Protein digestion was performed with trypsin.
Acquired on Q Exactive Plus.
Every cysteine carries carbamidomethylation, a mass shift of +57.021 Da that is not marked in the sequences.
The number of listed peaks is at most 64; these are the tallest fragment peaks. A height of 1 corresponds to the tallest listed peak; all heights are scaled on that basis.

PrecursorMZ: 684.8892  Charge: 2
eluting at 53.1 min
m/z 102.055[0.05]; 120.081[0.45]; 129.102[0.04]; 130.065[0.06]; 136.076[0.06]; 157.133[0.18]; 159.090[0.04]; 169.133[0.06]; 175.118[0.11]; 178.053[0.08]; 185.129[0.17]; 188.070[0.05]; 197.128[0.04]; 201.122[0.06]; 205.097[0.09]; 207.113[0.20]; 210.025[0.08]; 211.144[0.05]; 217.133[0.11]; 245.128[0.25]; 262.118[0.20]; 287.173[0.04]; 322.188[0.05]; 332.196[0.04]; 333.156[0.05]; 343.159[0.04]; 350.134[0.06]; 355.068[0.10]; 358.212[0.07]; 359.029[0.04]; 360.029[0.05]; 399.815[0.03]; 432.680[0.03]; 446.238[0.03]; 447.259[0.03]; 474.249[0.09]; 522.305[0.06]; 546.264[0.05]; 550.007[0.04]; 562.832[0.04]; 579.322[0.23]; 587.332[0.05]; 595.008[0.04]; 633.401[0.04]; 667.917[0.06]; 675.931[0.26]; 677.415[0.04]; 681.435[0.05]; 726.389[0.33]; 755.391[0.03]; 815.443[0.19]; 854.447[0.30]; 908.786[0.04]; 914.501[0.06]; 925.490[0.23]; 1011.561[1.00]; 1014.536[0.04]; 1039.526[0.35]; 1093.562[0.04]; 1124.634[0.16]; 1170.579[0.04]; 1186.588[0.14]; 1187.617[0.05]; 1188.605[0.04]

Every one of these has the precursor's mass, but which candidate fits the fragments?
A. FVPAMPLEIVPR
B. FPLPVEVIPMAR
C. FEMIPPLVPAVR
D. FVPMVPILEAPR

B - FPLPVEVIPMAR.

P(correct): 0.99
Fragment ions: 175.118: y1, 474.249: y4, 587.332: y5, 815.443: y7, 914.501: y8, 1011.561: y9, 1124.634: y10, 562.832: y10²⁺, 245.128: b2, 358.212: b3, 217.133: a2, 102.055: imm(E), 120.081: imm(F)